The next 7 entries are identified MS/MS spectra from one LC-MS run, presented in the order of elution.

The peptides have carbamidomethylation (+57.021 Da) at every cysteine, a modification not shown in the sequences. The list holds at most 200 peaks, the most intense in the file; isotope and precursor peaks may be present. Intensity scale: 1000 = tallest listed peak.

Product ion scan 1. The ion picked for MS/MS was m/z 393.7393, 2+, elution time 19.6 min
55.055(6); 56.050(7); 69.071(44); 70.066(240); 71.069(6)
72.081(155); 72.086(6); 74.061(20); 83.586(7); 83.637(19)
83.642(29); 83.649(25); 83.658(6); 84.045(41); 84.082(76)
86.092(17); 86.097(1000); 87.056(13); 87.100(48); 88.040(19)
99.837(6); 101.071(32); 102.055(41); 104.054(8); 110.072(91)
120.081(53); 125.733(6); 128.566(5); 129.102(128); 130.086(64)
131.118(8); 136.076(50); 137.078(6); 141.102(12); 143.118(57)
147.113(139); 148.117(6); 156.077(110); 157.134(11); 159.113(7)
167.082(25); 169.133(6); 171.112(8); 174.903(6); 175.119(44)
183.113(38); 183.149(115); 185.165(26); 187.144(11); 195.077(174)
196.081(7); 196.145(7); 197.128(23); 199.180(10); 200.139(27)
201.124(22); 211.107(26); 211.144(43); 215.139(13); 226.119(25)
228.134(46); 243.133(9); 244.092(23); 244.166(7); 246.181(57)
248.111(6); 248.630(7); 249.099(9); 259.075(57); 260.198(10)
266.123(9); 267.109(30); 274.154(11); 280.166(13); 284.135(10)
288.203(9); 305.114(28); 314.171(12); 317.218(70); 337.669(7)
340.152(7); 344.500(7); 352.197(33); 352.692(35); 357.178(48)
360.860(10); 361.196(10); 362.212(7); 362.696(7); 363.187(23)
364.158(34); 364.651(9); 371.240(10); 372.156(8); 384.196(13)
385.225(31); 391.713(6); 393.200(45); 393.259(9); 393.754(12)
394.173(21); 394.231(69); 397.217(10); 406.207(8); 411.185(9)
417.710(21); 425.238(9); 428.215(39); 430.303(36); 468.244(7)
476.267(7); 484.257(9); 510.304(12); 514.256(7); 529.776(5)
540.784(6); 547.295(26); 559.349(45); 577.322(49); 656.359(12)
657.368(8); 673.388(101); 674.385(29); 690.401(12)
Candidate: INELAVK, probability 99%
Share of listed intensity explained: 52%
Annotation:
L/I immonium: 86.097
V immonium: 72.081
y1: 147.113
y1-H2O: 129.102
y6: 673.388
K-NH3 immonium: 84.082
y3: 317.218
y1-NH3: 130.086
int AV-CO: 143.118
y2: 246.181
L/I immonium 13C: 87.100
b3: 357.178
b2: 228.134
y5: 559.349
E-H2O immonium: 84.045
E immonium: 102.055
int NELA: 428.215
y4: 430.303
prec-NH3++: 385.225
y6 13C: 674.385
a2: 200.139
b2-NH3: 211.107
int NE: 244.092
int EL-CO: 215.139
N immonium: 87.056
y6-NH3: 656.359
int ELA: 314.171
int EL: 243.133
y6-NH3 13C: 657.368
int AV: 171.112
b3-NH3: 340.152
y1 13C: 148.117

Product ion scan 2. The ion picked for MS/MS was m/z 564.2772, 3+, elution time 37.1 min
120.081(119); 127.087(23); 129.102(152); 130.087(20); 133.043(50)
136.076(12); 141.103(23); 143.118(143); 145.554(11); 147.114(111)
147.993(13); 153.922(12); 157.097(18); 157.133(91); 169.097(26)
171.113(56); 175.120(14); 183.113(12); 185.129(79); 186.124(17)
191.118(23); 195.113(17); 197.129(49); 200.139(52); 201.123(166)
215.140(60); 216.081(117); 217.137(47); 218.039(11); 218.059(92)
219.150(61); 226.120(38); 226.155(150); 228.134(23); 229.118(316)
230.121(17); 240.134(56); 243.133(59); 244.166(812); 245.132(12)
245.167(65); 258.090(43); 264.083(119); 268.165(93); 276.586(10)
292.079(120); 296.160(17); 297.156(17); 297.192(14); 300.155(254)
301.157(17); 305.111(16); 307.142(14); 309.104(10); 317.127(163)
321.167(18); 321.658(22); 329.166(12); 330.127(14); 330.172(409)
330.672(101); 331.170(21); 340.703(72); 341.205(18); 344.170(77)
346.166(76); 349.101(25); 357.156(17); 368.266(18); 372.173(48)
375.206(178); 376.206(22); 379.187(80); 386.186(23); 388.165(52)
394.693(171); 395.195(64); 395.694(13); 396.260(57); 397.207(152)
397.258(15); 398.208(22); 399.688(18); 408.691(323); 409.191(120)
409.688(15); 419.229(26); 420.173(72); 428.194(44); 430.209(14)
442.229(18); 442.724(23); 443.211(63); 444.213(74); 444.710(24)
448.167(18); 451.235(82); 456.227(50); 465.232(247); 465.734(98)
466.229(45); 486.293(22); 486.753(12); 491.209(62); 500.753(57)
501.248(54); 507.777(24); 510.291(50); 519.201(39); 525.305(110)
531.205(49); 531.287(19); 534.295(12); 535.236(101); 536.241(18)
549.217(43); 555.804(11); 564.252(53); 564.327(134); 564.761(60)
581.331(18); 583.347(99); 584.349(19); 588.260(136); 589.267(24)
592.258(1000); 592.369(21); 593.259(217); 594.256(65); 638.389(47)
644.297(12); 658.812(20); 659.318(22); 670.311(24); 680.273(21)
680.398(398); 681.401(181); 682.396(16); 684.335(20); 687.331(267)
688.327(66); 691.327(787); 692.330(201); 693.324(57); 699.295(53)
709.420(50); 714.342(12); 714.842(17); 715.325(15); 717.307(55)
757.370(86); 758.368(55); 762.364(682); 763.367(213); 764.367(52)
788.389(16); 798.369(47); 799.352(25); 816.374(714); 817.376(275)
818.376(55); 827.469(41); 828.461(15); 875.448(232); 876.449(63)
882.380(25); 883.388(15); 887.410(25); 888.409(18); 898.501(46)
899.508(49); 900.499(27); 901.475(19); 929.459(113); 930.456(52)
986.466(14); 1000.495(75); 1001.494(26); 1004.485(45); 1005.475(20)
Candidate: CMKPAVELAVGCMPK, probability 99%
Share of listed intensity explained: 69%
Annotation:
y5: 592.258
y2: 244.166
y6: 691.327
b7: 816.374
y7: 762.364
b7++: 408.691
int VE: 229.118
b7 13C: 817.376
b6: 687.331
int AVE: 300.155
b8++: 465.232
y8: 875.448
y5 13C: 593.259
y7 13C: 763.367
y6 13C: 692.330
y3: 375.206
int VE-CO: 201.123
int VGC: 317.127
y1-H2O: 129.102
int PAVE: 397.207
y2-H2O: 226.155
int AV-CO: 143.118
b5: 588.260
b7++ 13C: 409.191
b2: 292.079
a2: 264.083
b8: 929.459
y1: 147.114
y4: 535.236
b8++ 13C: 465.734
int PAV: 268.165
int GC: 218.059
int LA-CO: 157.133
int LA: 185.129
b6++: 344.170
y6++: 346.166
b9: 1000.495
b3: 420.173
y2 13C: 245.167
y8 13C: 876.449
int EL-CO: 215.140
int EL: 243.133
b9++: 500.753
int KPAV: 396.260
int AV: 171.113
b7 13C2: 818.376
y7 13C2: 764.367
b8 13C: 930.456
int AVGC: 388.165
int PAVEL: 510.291
b8-H2O++: 456.227
a1: 133.043
b7-H2O: 798.369
y9: 1004.485
b9 13C: 1001.494
int PA: 169.097
int GCM: 349.101
b7-NH3: 799.352
b6-NH3: 670.311
b5 13C: 589.267
int AVG: 228.134
int PA-CO: 141.103
b12++ 13C: 659.318
y3 13C: 376.206
int PAVE 13C: 398.208
y1-NH3: 130.087
b12++: 658.812
int PAVELA: 581.331
int VGCM: 448.167
b7-H2O++: 399.688
int VG: 157.097
y4 13C: 536.241
int AVE 13C: 301.157
int VE 13C: 230.121
b13-H2O++: 715.325
int KPA: 297.192

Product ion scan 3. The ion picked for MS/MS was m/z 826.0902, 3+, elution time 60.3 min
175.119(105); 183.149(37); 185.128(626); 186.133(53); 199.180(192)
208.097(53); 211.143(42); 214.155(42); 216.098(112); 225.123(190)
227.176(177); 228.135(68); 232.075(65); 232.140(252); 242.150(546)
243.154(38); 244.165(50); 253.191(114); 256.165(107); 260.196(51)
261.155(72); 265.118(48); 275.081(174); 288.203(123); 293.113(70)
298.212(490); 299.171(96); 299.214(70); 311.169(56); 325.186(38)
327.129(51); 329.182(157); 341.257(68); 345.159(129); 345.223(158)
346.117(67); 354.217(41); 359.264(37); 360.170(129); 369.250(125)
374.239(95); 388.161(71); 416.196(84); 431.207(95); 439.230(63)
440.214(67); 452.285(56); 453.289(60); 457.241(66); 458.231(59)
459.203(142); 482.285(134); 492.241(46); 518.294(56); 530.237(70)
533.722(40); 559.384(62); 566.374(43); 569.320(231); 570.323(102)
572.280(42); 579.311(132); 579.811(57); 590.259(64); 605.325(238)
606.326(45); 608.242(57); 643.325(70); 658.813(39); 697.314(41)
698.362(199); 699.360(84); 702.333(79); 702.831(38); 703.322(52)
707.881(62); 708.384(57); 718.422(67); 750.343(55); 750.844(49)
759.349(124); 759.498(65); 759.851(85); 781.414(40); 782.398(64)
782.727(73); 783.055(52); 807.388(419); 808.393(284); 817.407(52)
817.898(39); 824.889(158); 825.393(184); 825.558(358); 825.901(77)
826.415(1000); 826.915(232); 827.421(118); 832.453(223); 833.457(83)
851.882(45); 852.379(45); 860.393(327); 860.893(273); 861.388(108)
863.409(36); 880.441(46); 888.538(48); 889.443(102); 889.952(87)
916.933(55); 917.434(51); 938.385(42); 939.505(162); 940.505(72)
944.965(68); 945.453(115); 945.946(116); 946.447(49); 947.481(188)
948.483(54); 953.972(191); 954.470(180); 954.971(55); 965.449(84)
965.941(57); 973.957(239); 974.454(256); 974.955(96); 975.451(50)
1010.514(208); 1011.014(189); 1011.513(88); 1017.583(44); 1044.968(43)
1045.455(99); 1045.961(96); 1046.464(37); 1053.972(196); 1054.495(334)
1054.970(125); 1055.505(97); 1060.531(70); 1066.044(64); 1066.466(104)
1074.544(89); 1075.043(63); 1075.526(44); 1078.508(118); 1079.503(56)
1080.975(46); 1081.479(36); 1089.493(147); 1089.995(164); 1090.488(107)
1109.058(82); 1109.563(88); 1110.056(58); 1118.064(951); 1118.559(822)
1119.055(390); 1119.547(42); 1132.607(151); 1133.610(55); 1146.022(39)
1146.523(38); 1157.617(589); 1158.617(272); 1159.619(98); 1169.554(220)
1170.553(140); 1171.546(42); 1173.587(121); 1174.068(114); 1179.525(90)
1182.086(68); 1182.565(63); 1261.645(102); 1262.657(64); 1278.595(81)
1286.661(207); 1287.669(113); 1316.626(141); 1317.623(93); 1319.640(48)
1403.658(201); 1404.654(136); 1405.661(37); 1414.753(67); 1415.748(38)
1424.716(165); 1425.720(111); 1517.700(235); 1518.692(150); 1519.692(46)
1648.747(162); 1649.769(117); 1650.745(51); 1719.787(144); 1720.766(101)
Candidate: IQSQLEESFKEPLDNLSTELR, probability 99%
Share of listed intensity explained: 33%
Annotation:
y19++: 1118.064
y19++ 13C: 1118.559
y10: 1157.617
b2: 242.150
y19++ 13C2: 1119.055
y10 13C: 1158.617
y5: 605.325
y7: 832.453
y17++: 1010.514
y11: 1286.661
y16++: 953.972
b2-NH3: 225.123
y17++ 13C: 1011.014
y8: 947.481
y16++ 13C: 954.470
b3: 329.182
y10++: 579.311
y2: 288.203
b10-NH3: 1173.587
y16-NH3++ 13C: 945.946
y16-NH3++: 945.453
y11 13C: 1287.669
y1: 175.119
y10 13C2: 1159.619
y18++: 1074.544
y19-H2O++ 13C: 1109.563
y17++ 13C2: 1011.513
y7 13C: 833.457
y19-H2O++: 1109.058
y16-H2O++: 944.965
y20++: 1182.086
y12: 1414.753
b4-NH3: 440.214
b4: 457.241
b4-H2O: 439.230
y18++ 13C: 1075.043
y12++: 707.881
y19-H2O++ 13C2: 1110.056
y10++ 13C: 579.811
y12++ 13C: 708.384
y4: 518.294
b3-H2O: 311.169
y16++ 13C2: 954.971
y8 13C: 948.483
y16-NH3++ 13C2: 946.447
b11: 1319.640
y15-H2O++: 880.441
int ESFK: 492.241
y5 13C: 606.326
a2: 214.155
y19++ 13C3: 1119.547
y13++: 781.414
b2 13C: 243.154
y12 13C: 1415.748

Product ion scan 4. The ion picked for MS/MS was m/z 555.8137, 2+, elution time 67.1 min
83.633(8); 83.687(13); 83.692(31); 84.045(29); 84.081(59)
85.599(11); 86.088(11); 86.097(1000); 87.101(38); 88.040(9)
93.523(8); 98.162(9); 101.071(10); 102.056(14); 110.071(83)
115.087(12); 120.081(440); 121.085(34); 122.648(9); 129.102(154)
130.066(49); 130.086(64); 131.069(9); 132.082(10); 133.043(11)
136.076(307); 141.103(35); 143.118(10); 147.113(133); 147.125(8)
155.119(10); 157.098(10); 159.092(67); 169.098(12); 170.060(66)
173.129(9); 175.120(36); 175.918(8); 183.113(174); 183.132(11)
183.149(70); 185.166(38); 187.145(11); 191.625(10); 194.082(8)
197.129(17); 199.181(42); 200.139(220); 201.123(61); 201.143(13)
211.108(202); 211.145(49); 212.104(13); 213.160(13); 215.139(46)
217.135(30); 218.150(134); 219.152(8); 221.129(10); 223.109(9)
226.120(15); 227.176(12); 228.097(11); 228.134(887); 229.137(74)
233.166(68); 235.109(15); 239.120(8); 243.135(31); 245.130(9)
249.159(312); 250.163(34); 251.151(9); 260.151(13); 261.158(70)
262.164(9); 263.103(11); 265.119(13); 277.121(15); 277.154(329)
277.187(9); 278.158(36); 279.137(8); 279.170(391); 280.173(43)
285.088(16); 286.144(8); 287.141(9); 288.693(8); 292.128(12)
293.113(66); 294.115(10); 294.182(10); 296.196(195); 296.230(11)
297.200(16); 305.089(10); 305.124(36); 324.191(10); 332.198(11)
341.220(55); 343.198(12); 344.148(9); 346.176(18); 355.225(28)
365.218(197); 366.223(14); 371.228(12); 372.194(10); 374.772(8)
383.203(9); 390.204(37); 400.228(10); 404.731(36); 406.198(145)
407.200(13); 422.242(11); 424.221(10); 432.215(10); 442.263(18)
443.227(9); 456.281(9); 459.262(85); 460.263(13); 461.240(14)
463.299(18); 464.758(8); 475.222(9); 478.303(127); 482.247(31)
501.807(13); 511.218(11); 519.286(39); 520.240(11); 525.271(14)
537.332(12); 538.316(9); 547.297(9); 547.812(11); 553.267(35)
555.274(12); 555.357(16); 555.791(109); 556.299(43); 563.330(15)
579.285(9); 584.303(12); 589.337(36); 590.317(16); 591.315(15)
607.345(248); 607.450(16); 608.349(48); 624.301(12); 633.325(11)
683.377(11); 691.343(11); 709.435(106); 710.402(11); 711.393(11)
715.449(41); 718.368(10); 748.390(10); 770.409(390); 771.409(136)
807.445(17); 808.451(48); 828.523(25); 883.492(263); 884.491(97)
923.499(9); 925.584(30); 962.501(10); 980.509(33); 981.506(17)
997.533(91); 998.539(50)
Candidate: LNIYELFAK, probability 99%
Share of listed intensity explained: 70%
Annotation:
L/I immonium: 86.097
b2: 228.134
F immonium: 120.081
y6: 770.409
int IY: 277.154
int IY-CO: 249.159
Y immonium: 136.076
y7: 883.492
y5: 607.345
a2: 200.139
b2-NH3: 211.108
y3: 365.218
y1-H2O: 129.102
int IYE: 406.198
y6 13C: 771.409
y2: 218.150
y1: 147.113
y4: 478.303
y7 13C: 884.491
y8: 997.533
b2 13C: 229.137
int LF: 261.158
int LF-CO: 233.166
int YE: 293.113
y1-NH3: 130.086
y2-NH3: 201.123
K-NH3 immonium: 84.081
b3: 341.220
y8 13C: 998.539
y5 13C: 608.349
int EL-CO: 215.139
L/I immonium 13C: 87.101
int ELF: 390.204
int IY 13C: 278.158
y5-H2O: 589.337
int YELF: 553.267
int IY-CO 13C: 250.163
F immonium 13C: 121.085
y8-NH3: 980.509
int EL: 243.135
E-H2O immonium: 84.045
y8-NH3 13C: 981.506
y5-NH3: 590.317
E immonium: 102.056
y3 13C: 366.223
int ELFA: 461.240
int YE-CO: 265.119
a2 13C: 201.143
int IYE 13C: 407.200
b5: 633.325
int NIYE: 520.240
int LFA: 332.198
int YE 13C: 294.115
int ELF-H2O: 372.194
b3-NH3: 324.191
int LF 13C: 262.164
prec-NH3++: 547.297
y2 13C: 219.152

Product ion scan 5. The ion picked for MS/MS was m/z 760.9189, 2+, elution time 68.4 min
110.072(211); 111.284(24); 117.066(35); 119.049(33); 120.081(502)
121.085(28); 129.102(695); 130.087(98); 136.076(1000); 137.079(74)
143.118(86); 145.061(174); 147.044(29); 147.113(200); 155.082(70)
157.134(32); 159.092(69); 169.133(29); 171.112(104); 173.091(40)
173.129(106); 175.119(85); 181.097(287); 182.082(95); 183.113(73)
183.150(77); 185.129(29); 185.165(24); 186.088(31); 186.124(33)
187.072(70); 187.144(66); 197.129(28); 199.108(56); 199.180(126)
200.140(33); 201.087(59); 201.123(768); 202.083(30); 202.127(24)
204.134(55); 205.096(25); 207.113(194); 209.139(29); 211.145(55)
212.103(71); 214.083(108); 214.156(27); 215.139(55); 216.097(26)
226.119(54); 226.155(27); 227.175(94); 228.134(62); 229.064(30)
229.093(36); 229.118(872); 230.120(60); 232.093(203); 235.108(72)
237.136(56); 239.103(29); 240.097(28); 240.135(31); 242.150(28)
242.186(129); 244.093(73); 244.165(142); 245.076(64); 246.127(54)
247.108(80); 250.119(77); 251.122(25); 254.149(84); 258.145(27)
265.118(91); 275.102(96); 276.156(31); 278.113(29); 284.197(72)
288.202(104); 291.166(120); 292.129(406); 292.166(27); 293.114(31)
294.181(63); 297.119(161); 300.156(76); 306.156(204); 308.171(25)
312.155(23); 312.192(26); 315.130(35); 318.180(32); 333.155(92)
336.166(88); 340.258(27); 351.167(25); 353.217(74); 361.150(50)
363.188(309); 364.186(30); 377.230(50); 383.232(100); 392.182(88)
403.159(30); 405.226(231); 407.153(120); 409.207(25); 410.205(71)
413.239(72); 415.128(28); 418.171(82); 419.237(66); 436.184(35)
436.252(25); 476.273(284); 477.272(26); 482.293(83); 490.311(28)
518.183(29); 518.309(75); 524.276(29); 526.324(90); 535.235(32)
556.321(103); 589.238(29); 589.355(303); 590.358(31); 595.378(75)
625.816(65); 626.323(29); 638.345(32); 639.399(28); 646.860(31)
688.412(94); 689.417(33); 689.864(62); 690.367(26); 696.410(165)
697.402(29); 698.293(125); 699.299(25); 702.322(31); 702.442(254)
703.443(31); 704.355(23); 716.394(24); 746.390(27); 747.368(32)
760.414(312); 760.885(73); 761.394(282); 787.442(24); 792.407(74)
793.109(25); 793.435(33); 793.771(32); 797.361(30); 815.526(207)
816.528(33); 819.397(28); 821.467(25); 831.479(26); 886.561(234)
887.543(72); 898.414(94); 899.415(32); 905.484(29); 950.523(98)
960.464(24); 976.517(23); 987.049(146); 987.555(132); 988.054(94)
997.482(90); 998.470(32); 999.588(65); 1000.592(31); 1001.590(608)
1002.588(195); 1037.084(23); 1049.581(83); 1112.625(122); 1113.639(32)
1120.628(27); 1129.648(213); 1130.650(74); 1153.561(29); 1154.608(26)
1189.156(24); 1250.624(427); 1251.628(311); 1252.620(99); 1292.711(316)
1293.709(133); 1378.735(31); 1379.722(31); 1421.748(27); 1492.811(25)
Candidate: VEYQDALLLLSEK, probability 90%
Share of listed intensity explained: 40%
Annotation:
Y immonium: 136.076
b2: 229.118
a2: 201.123
y1-H2O: 129.102
y9: 1001.590
y11: 1292.711
y3: 363.188
y5: 589.355
y4: 476.273
y6: 702.442
y8: 886.561
y10: 1129.648
y7: 815.526
y1: 147.113
y9 13C: 1002.588
y11 13C: 1293.709
y10-NH3: 1112.625
int YQD: 407.153
y10-H2O++: 556.321
y1-NH3: 130.087
b3: 392.182
int DAL: 300.156
Y immonium 13C: 137.079
y10 13C: 1130.650
int DALL: 413.239
b2 13C: 230.120
int QDA: 315.130
y7 13C: 816.528
y11-NH3++: 638.345
y5 13C: 590.358
y2: 276.156
y6 13C: 703.443
y11++: 646.860
a3: 364.186
y2-H2O: 258.145
int LLL: 340.258
y12: 1421.748
y4 13C: 477.272
a2 13C: 202.127

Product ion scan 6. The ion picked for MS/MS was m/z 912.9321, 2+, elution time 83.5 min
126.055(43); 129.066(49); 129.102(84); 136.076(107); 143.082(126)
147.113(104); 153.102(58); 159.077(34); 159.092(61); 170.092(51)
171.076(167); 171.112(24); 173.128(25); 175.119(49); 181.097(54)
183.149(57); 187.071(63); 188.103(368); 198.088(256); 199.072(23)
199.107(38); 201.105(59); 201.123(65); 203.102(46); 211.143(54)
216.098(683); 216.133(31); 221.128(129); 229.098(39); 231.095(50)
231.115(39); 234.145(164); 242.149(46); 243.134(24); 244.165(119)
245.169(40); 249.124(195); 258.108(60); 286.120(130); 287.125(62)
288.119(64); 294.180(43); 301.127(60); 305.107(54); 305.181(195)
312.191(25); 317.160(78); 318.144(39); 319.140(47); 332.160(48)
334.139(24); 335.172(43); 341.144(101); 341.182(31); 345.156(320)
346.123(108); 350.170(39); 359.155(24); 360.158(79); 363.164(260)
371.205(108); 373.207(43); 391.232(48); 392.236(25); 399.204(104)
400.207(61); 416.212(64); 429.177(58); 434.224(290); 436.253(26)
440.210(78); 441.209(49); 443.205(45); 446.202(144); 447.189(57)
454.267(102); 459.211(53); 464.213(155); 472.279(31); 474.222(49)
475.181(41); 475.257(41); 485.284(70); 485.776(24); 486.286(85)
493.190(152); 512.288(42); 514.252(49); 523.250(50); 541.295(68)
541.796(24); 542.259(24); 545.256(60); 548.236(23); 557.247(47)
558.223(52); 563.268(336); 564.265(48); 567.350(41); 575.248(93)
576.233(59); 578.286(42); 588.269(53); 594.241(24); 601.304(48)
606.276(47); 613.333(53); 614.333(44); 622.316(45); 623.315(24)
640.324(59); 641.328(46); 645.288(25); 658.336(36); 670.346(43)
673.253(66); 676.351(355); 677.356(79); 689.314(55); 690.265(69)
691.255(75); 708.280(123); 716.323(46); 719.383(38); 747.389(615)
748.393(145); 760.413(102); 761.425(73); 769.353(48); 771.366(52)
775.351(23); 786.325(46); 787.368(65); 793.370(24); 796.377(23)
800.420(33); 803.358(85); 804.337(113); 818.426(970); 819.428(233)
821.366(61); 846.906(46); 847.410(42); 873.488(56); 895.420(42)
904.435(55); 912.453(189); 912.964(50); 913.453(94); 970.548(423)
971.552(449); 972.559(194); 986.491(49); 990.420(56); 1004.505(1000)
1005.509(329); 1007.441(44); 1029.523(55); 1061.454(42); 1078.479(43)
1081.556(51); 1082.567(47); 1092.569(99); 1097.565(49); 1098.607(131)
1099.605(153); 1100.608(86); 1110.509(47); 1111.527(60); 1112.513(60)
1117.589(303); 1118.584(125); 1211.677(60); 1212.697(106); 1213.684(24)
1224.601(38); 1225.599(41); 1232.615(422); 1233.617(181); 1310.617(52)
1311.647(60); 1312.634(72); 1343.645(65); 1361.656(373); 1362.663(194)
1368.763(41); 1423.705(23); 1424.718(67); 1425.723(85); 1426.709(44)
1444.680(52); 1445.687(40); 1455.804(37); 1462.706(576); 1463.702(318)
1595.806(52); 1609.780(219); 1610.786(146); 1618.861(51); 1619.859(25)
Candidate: NTFTEDLWAALEEASK, probability 99%
Share of listed intensity explained: 61%
Annotation:
y9: 1004.505
y8: 818.426
b2: 216.098
y7: 747.389
y13: 1462.706
y11: 1232.615
y12: 1361.656
a2: 188.103
y6: 676.351
y5: 563.268
y9 13C: 1005.509
b3-H2O: 345.156
y13 13C: 1463.702
y10: 1117.589
y4: 434.224
b3: 363.164
b2-H2O: 198.088
y8 13C: 819.428
y14: 1609.780
y3: 305.181
int TF: 249.124
y12 13C: 1362.663
y11 13C: 1233.617
y2: 234.145
b4: 464.213
int FTED: 493.190
y14 13C: 1610.786
y7 13C: 748.393
b4-H2O: 446.202
int TF-CO: 221.128
int AA: 143.082
y10 13C: 1118.584
b6: 708.280
b7-NH3: 804.337
int LWA: 371.205
int TED: 346.123
y1: 147.113
b5-H2O: 575.248
b7-H2O: 803.358
y1-H2O: 129.102
y6 13C: 677.356
b6-NH3: 691.255
y12-H2O: 1343.645
int EAS: 288.119
y4-H2O: 416.212
b7: 821.366
W immonium: 159.092
y5-H2O: 545.256
b5-NH3: 576.233
b4-NH3: 447.189
b8-NH3: 990.420
int TEDL: 459.211
int TE: 231.095
y9-H2O: 986.491
int TFT-H2O: 332.160
y15-H2O++: 846.906
int TE-CO: 203.102
b8: 1007.441
b9: 1078.479
a3: 335.172
b9-NH3: 1061.454
y15-H2O++ 13C: 847.410
int TFT: 350.170
int TF-H2O: 231.115
y6-H2O: 658.336
int AS: 159.077
y8-H2O: 800.420
y2-H2O: 216.133
int LE: 243.134
a7: 793.370
b2-NH3: 199.072

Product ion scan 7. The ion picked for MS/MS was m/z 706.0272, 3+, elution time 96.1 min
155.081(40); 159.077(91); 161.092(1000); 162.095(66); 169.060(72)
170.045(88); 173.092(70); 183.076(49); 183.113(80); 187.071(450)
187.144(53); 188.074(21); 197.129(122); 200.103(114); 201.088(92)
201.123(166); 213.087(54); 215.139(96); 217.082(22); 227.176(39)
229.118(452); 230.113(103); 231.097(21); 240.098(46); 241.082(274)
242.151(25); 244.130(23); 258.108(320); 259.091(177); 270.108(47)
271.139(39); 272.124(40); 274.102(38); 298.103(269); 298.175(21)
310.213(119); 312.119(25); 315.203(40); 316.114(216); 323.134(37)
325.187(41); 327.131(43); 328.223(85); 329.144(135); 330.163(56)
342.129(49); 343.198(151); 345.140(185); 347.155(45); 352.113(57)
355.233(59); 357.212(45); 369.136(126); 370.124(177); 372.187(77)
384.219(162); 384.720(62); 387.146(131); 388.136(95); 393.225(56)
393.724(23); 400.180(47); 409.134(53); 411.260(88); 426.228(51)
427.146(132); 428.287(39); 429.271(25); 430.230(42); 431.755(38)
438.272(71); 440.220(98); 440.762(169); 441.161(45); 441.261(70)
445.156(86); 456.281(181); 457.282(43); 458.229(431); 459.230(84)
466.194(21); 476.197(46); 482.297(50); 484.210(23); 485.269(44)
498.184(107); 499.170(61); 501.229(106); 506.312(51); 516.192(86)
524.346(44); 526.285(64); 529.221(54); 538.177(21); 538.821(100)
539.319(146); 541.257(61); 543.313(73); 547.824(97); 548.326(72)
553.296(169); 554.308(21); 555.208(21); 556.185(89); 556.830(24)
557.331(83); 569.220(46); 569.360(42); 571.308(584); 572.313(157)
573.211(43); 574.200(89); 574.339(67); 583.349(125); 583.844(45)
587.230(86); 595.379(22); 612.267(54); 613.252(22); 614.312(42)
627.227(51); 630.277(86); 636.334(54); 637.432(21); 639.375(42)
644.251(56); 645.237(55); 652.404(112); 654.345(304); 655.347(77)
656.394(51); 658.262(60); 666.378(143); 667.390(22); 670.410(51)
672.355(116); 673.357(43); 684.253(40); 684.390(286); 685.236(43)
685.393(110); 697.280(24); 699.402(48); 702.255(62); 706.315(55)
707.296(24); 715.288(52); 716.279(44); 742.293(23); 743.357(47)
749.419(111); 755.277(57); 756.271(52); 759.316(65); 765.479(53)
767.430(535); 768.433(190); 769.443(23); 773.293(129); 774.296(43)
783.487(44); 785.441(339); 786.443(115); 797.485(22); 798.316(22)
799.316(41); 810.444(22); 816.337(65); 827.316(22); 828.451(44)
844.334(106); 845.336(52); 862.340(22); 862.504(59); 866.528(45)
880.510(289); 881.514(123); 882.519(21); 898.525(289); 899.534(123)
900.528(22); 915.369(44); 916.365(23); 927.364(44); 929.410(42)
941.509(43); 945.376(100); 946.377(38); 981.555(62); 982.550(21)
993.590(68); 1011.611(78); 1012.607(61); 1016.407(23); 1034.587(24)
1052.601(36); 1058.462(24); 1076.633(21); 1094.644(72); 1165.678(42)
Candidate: IDTGALITLLTAAQEEEGEAA, probability 90%
Share of listed intensity explained: 51%
Annotation:
y2: 161.092
b6: 571.308
b8-H2O: 767.430
b2: 229.118
b5: 458.229
b8: 785.441
int GEA: 258.108
b9-H2O: 880.510
b9: 898.525
b7: 684.390
int EEG-H2O: 298.103
int EEG: 316.114
b8-H2O 13C: 768.433
int DTGA: 345.140
int EEE-H2O: 370.124
b6-H2O: 553.296
a2: 201.123
b6 13C: 572.313
int TGAL: 343.198
b7-H2O: 666.378
y4-H2O: 329.144
b9-H2O 13C: 881.514
b9 13C: 899.534
int LIT-H2O: 310.213
b8 13C: 786.443
b7 13C: 685.393
y8-H2O: 844.334
int TGA: 230.113
b5-H2O: 440.220
int EEE: 388.136
int QEEE: 516.192
int EEEG: 445.156
y6-H2O: 587.230
int LIT: 328.223
b5 13C: 459.230
b10: 1011.611
int TAAQ: 372.187
a6: 543.313
b11-H2O: 1094.644
b10-H2O: 993.590
y2 13C: 162.095
b10 13C: 1012.607
int GALI: 355.233
b3: 330.163
y8-H2O 13C: 845.336
a7: 656.394
int AAQE: 400.180
int GEA-H2O: 240.098
y5: 476.197
int LTAA: 357.212
y4: 347.155
y7-H2O: 716.279
y9-H2O: 915.369
a5: 430.230
b12-H2O: 1165.678
y3-H2O: 272.124
int AAQ: 271.139
int DTG: 274.102
int GAL: 242.151
int TLLT: 429.271
y9-H2O 13C: 916.365
int TAA: 244.130
b8-H2O 13C2: 769.443
y8: 862.340
b9-H2O 13C2: 882.519

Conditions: Taxon: Psylliodes chrysocephalus. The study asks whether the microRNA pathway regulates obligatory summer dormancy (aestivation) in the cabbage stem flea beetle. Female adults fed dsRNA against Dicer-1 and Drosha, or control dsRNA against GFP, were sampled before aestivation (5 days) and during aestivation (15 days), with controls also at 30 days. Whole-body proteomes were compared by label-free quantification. Experimental condition: material: whole body, adult females (pool of 4). Digested with trypsin. Fragmentation was carried out by HCD, with Q Exactive as the instrument.